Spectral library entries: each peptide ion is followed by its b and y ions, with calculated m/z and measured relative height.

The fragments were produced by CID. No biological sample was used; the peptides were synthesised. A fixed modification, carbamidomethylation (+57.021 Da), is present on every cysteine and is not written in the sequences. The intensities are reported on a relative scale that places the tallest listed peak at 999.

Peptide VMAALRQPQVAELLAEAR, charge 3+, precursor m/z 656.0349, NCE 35
231.116 53 [b_2]
246.156 83 [y_2]
280.164 3 [y_5²⁺]
302.153 45 [b_3]
336.706 4 [y_6²⁺]
373.190 34 [b_4]
375.199 178 [y_3]
385.721 12 [b_7²⁺]
401.227 7 [y_7²⁺]
434.247 8 [b_8²⁺]
436.745 20 [y_8²⁺]
446.236 486 [y_4]
486.274 60 [b_5]
486.280 60 [y_9²⁺]
498.276 119 [b_9²⁺]
547.811 247 [b_10²⁺]
550.309 16 [y_10²⁺]
559.320 305 [y_5]
583.329 178 [b_11²⁺]
598.835 232 [y_11²⁺]
642.376 74 [b_6]
647.850 164 [b_12²⁺]
662.865 2 [y_12²⁺]
672.404 132 [y_6]
704.392 518 [b_13²⁺]
740.915 222 [y_13²⁺]
760.935 227 [b_14²⁺]
770.434 106 [b_7]
796.453 284 [b_15²⁺]
797.457 352 [y_14²⁺]
801.446 164 [y_7]
832.976 232 [y_15²⁺]
860.974 81 [b_16²⁺]
867.487 101 [b_8]
868.494 999 [y_16²⁺]
872.484 176 [y_8]
896.493 71 [b_17²⁺]
934.015 51 [y_17²⁺]
971.552 60 [y_9]
995.545 23 [b_9]
1094.614 20 [b_10]
1099.611 8 [y_10]
1165.651 15 [b_11]
1196.663 9 [y_11]
1294.694 4 [b_12]
1407.778 1 [b_13]

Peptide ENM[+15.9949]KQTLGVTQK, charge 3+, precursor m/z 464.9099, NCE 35
138.089 1 [y_2²⁺]
147.113 6 [y_1]
188.613 1 [y_3²⁺]
238.147 10 [y_4²⁺]
244.093 5 [b_2]
260.115 3 [b_4²⁺]
266.658 29 [y_5²⁺]
275.171 7 [y_2]
323.200 56 [y_6²⁺]
324.145 26 [b_5²⁺]
373.724 25 [y_7²⁺]
374.668 50 [b_6²⁺]
376.219 106 [y_3]
391.128 15 [b_3]
431.210 151 [b_7²⁺]
437.753 65 [y_8²⁺]
475.287 73 [y_4]
501.801 37 [y_9²⁺]
509.255 26 [b_9²⁺]
519.223 16 [b_4]
532.309 999 [y_5]
559.779 6 [b_10²⁺]
575.318 36 [y_10²⁺]
623.808 19 [b_11²⁺]
632.340 21 [y_11²⁺]
645.393 118 [y_6]
647.282 12 [b_5]
746.441 25 [y_7]
748.329 21 [b_6]
861.413 3 [b_7]
874.499 1 [y_8]
918.435 2 [b_8]
1002.594 1 [y_9]
1017.503 1 [b_9]
1118.551 1 [b_10]

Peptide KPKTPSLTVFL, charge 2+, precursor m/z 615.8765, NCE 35
226.155 56 [b_2]
279.170 413 [y_2]
320.195 3 [b_6²⁺]
354.250 28 [b_3]
376.737 13 [b_7²⁺]
378.239 29 [y_3]
427.261 91 [b_8²⁺]
455.298 112 [b_4]
476.795 609 [b_9²⁺]
479.286 26 [y_4]
503.303 4 [y_9²⁺]
550.329 999 [b_10²⁺]
551.829 111 [y_10²⁺]
592.370 25 [y_5]
639.382 13 [b_6]
679.403 3 [y_6]
752.466 124 [b_7]
776.455 70 [y_7]
853.514 153 [b_8]
877.503 34 [y_8]
952.583 759 [b_9]
1005.598 69 [y_9]
1099.651 20 [b_10]
1102.651 90 [y_10]

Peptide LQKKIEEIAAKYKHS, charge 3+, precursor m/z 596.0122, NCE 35
186.106 2 [y_3²⁺]
242.150 95 [b_2]
243.109 122 [y_2]
306.216 5 [b_5²⁺]
331.685 8 [y_5²⁺]
367.203 18 [y_6²⁺]
370.245 27 [b_3]
371.204 17 [y_3]
402.722 18 [y_7²⁺]
435.258 33 [b_7²⁺]
459.264 110 [y_8²⁺]
498.340 53 [b_4]
527.319 42 [b_9²⁺]
534.267 283 [y_4]
562.837 78 [b_10²⁺]
611.424 36 [b_5]
626.885 69 [b_11²⁺]
644.848 53 [y_11²⁺]
662.362 51 [y_5]
708.417 266 [b_12²⁺]
708.896 266 [y_12²⁺]
733.399 81 [y_6]
740.466 31 [b_6]
772.464 999 [b_13²⁺]
772.943 999 [y_13²⁺]
804.436 102 [y_7]
836.973 9 [y_14²⁺]
840.993 30 [b_14²⁺]
869.509 73 [b_7]
917.520 15 [y_8]
982.593 19 [b_8]
1046.563 26 [y_9]
1053.630 11 [b_9]
1124.667 18 [b_10]
1175.605 11 [y_10]
1252.762 8 [b_11]
1288.690 1 [y_11]
1415.826 3 [b_12]

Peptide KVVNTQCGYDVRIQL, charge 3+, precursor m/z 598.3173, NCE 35
221.145 5 [b_4²⁺]
228.171 14 [b_2]
260.160 33 [y_2]
265.176 2 [y_4²⁺]
327.239 73 [b_3]
335.698 8 [b_6²⁺]
372.224 27 [y_6²⁺]
373.245 47 [y_3]
415.713 60 [b_7²⁺]
441.282 20 [b_4]
444.224 37 [b_8²⁺]
453.756 29 [y_7²⁺]
482.267 60 [y_8²⁺]
525.755 128 [b_9²⁺]
529.346 137 [y_4]
542.330 87 [b_5]
562.282 129 [y_9²⁺]
583.269 213 [b_10²⁺]
626.311 46 [y_10²⁺]
628.414 105 [y_5]
632.803 84 [b_11²⁺]
670.388 50 [b_6]
676.835 34 [y_11²⁺]
710.854 233 [b_12²⁺]
733.856 57 [y_12²⁺]
743.441 261 [y_6]
767.396 310 [b_13²⁺]
783.391 51 [y_13²⁺]
830.419 95 [b_7]
831.425 999 [b_14²⁺]
832.925 377 [y_14²⁺]
887.440 41 [b_8]
906.504 42 [y_7]
963.526 45 [y_8]
1050.504 15 [b_9]
1123.556 18 [y_9]
1165.531 10 [b_10]
1352.663 1 [y_11]

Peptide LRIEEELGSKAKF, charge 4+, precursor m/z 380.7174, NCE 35
135.600 33 [b_2²⁺]
147.594 1 [y_2²⁺]
165.109 1 [y_4³⁺]
166.086 99 [y_1]
183.113 5 [y_3²⁺]
192.142 48 [b_3²⁺]
194.120 2 [y_5³⁺]
213.127 9 [y_6³⁺]
247.160 27 [y_4²⁺]
250.822 16 [y_7³⁺]
256.663 327 [b_4²⁺]
270.192 545 [b_2]
290.676 29 [y_5²⁺]
293.836 27 [y_8³⁺]
294.181 27 [y_2]
319.187 402 [y_6²⁺]
321.184 136 [b_5²⁺]
336.850 32 [y_9³⁺]
365.218 59 [y_3]
375.729 59 [y_7²⁺]
383.277 22 [b_3]
385.706 8 [b_6²⁺]
385.884 8 [b_10³⁺]
409.563 3 [b_11³⁺]
417.559 372 [y_11³⁺]
440.250 363 [y_8²⁺]
442.248 16 [b_7²⁺]
452.261 131 [b_12³⁺]
469.593 775 [y_12³⁺]
504.772 999 [y_9²⁺]
512.319 159 [b_4]
514.275 59 [b_9²⁺]
569.293 144 [y_10²⁺]
578.322 2 [b_10²⁺]
580.345 27 [y_5]
625.835 74 [y_11²⁺]
637.367 69 [y_6]
641.362 60 [b_5]
750.451 22 [y_7]
770.404 38 [b_6]
883.488 2 [b_7]

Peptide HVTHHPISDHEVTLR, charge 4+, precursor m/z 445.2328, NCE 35
159.085 8 [b_4³⁺]
175.119 85 [y_1]
195.129 16 [y_3²⁺]
237.122 98 [b_6³⁺]
237.135 98 [b_2]
238.124 17 [b_4²⁺]
244.663 12 [y_4²⁺]
252.145 5 [y_6³⁺]
288.203 69 [y_2]
290.487 10 [y_7³⁺]
306.654 341 [b_5²⁺]
309.184 14 [y_5²⁺]
319.498 19 [y_8³⁺]
338.182 22 [b_3]
342.170 18 [b_9³⁺]
355.180 17 [b_6²⁺]
357.193 16 [y_9³⁺]
377.714 151 [y_6²⁺]
387.856 425 [b_10³⁺]
389.544 999 [y_10³⁺]
430.871 658 [b_11³⁺]
435.227 245 [y_7²⁺]
435.230 245 [y_11³⁺]
463.893 141 [b_12³⁺]
475.241 354 [b_4]
478.743 180 [y_8²⁺]
480.916 53 [y_12³⁺]
488.319 410 [y_4]
497.576 23 [b_13³⁺]
512.752 264 [b_9²⁺]
535.271 109 [b_14³⁺]
535.285 109 [y_9²⁺]
547.622 251 [y_14³⁺]
581.281 196 [b_10²⁺]
583.812 962 [y_10²⁺]
612.300 180 [b_5]
617.362 171 [y_5]
645.802 34 [b_11²⁺]
652.341 75 [y_11²⁺]
695.337 3 [b_12²⁺]
709.353 2 [b_6]
720.871 4 [y_12²⁺]
754.421 27 [y_6]
771.395 2 [y_13²⁺]
802.402 3 [b_14²⁺]
820.929 1 [y_14²⁺]
822.437 2 [b_7]
869.448 6 [y_7]
909.469 1 [b_8]
956.480 50 [y_8]
1024.496 9 [b_9]
1069.564 3 [y_9]
1166.616 1 [y_10]

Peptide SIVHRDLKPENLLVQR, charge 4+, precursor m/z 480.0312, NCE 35
152.092 2 [y_2²⁺]
175.119 30 [y_1]
198.455 5 [b_5³⁺]
201.123 63 [b_2]
219.129 16 [b_4²⁺]
258.169 31 [y_4²⁺]
274.492 7 [b_7³⁺]
297.180 13 [b_5²⁺]
300.192 14 [b_3]
303.178 74 [y_2]
314.711 22 [y_5²⁺]
317.191 11 [b_8³⁺]
349.542 20 [b_9³⁺]
366.221 20 [y_9³⁺]
392.556 27 [b_10³⁺]
402.246 472 [y_3]
411.235 28 [b_7²⁺]
430.570 31 [b_11³⁺]
436.253 35 [y_7²⁺]
437.251 33 [b_4]
442.258 58 [y_11³⁺]
468.265 245 [b_12³⁺]
475.283 2 [b_8²⁺]
494.291 56 [y_12³⁺]
505.960 105 [b_13³⁺]
515.330 206 [y_4]
523.809 24 [b_9²⁺]
538.982 19 [b_14³⁺]
539.978 149 [y_13³⁺]
573.000 999 [y_14³⁺]
581.669 34 [b_15³⁺]
588.330 78 [b_10²⁺]
593.352 45 [b_5]
610.695 33 [y_15³⁺]
628.414 26 [y_5]
645.352 166 [b_11²⁺]
662.883 79 [y_11²⁺]
701.894 523 [b_12²⁺]
708.379 15 [b_6]
742.457 7 [y_6]
758.436 79 [b_13²⁺]
809.463 2 [y_13²⁺]
821.463 14 [b_7]
871.500 1 [y_7]
915.539 1 [y_15²⁺]
949.558 3 [b_8]
968.552 6 [y_8]

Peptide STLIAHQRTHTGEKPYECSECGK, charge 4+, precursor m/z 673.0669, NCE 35
204.134 1 [y_2]
247.107 2 [y_4²⁺]
302.171 60 [b_3]
303.175 6 [b_8³⁺]
312.179 5 [b_6²⁺]
336.858 8 [b_9³⁺]
364.165 50 [y_3]
376.208 3 [b_7²⁺]
415.255 24 [b_4]
416.227 11 [b_11³⁺]
454.259 16 [b_8²⁺]
478.248 1 [b_13³⁺]
486.292 25 [b_5]
493.208 16 [y_4]
504.783 34 [b_9²⁺]
516.692 11 [y_8²⁺]
553.297 41 [b_15³⁺]
565.218 136 [y_9²⁺]
573.312 54 [b_10²⁺]
580.240 72 [y_5]
594.919 35 [y_15³⁺]
607.652 78 [b_16³⁺]
623.351 114 [b_6]
629.266 85 [y_10²⁺]
646.953 137 [y_16³⁺]
650.666 152 [b_17³⁺]
689.639 121 [y_17³⁺]
704.009 55 [b_18³⁺]
716.868 54 [b_13²⁺]
722.298 34 [y_12²⁺]
733.020 24 [b_19³⁺]
735.325 523 [y_18³⁺]
740.270 91 [y_6]
751.410 25 [b_7]
759.004 999 [y_19³⁺]
772.821 115 [y_13²⁺]
780.916 117 [b_14²⁺]
796.699 454 [y_20³⁺]
829.378 74 [b_21³⁺]
829.442 74 [b_15²⁺]
841.351 45 [y_14²⁺]
848.385 70 [b_22³⁺]
868.076 28 [y_22³⁺]
869.313 93 [y_7]
891.875 38 [y_15²⁺]
907.511 11 [b_8]
910.974 11 [b_16²⁺]
975.495 16 [b_17²⁺]
1008.559 13 [b_9]
1032.376 23 [y_8]
1033.955 24 [y_17²⁺]
1055.510 6 [b_18²⁺]
1102.484 5 [y_18²⁺]
1129.429 97 [y_9]
1138.003 2 [y_19²⁺]
1145.617 6 [b_10]
1163.548 9 [b_20²⁺]
1243.563 1 [b_21²⁺]
1257.524 3 [y_10]
1303.687 1 [b_12]
1386.566 1 [y_11]
1443.588 4 [y_12]
1544.636 3 [y_13]
1657.877 1 [b_15]

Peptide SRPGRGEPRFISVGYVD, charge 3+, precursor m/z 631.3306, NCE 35
233.113 36 [y_2]
244.140 29 [b_2]
277.662 32 [b_5²⁺]
306.172 45 [b_6²⁺]
341.193 27 [b_3]
370.694 225 [b_7²⁺]
396.177 40 [y_3]
398.215 25 [b_4]
419.220 61 [b_8²⁺]
453.198 23 [y_4]
497.270 92 [b_9²⁺]
528.280 42 [y_9²⁺]
552.266 46 [y_5]
554.316 999 [b_5]
570.805 19 [b_10²⁺]
576.806 45 [y_10²⁺]
611.337 144 [b_6]
627.347 4 [b_11²⁺]
639.298 28 [y_6]
641.327 18 [y_11²⁺]
670.863 73 [b_12²⁺]
720.397 96 [b_13²⁺]
740.380 435 [b_7]
748.908 290 [b_14²⁺]
752.383 42 [y_7]
776.399 29 [y_14²⁺]
824.926 344 [y_15²⁺]
830.439 391 [b_15²⁺]
837.433 11 [b_8]
879.974 106 [b_16²⁺]
899.451 17 [y_8]
993.534 5 [b_9]
1055.552 3 [y_9]
1140.602 1 [b_10]
1152.605 116 [y_10]
1253.686 1 [b_11]
1281.647 4 [y_11]
1338.669 7 [y_12]